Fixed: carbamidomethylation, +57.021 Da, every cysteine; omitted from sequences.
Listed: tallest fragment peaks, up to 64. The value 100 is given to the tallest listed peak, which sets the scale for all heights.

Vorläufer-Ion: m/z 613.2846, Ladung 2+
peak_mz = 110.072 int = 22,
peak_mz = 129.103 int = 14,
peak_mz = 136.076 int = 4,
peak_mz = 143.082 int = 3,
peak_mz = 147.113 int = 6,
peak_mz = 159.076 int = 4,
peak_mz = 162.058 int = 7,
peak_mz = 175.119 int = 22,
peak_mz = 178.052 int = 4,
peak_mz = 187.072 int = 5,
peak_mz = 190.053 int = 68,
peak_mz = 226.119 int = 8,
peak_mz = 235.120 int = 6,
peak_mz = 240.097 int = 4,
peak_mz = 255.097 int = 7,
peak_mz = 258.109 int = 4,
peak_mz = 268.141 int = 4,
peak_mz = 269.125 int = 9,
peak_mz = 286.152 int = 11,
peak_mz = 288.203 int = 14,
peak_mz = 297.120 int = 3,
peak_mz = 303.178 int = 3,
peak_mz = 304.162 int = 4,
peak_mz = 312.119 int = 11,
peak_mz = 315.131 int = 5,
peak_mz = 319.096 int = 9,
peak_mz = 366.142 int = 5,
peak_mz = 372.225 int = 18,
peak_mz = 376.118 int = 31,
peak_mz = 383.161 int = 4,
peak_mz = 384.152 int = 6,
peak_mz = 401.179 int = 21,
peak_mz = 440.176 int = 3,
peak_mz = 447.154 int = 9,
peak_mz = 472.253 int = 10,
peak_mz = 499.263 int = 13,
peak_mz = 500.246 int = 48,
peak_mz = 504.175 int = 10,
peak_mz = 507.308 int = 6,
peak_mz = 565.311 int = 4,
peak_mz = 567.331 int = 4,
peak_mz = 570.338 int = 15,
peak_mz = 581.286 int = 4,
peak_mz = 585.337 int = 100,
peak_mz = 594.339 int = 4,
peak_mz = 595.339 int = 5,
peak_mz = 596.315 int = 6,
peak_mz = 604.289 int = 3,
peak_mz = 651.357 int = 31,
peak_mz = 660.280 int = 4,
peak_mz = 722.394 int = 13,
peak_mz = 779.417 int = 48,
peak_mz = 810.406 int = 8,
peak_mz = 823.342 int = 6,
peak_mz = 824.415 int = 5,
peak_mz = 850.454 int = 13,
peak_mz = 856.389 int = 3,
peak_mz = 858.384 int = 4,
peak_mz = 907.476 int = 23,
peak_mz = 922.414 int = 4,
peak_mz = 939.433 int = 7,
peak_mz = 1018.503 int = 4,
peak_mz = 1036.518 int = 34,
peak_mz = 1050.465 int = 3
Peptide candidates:
1. [+42.0106]-M[+15.9949]EGAGAGSGFRK (confidence 99%)
Molecular formula: C50H80N16O18S | Monoisotopic mass: 1224.5557 Da | Mass error: -0.9 ppm | Bond coverage: 9 of 11 | Source protein: Centromere protein X (CENPX, A8MT69) | Residues: 1-12 | Protein's organism: Homo sapiens | Order taken from the database: G9-R11
Matched peaks: 129.10 y1-H2O, 147.11 y1, 162.06 a1, 190.05 b1, 240.10 EGA-H2O internal, 255.10 b2-CH4SO, 258.11 EGA internal, 312.12 b3-CH4SO, 315.13 EGAG internal, 319.10 b2, 376.12 b3, 440.18 b5-CH4SO, 447.15 b4, 504.18 b5, 507.31 y4, 581.29 p-CH4SO(2+), 594.34 y5, 651.36 y6, 722.39 y7, 779.42 y8, 850.45 y9, 907.48 y10, 1018.50 y11-H2O, 1036.52 y11

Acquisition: Sample origin: Homo sapiens. Sample conditions: strain: HEK293T; material: cells; method: Q Exactive, data-dependent MS/MS. Digestion was done with trypsin. Frag. method: HCD.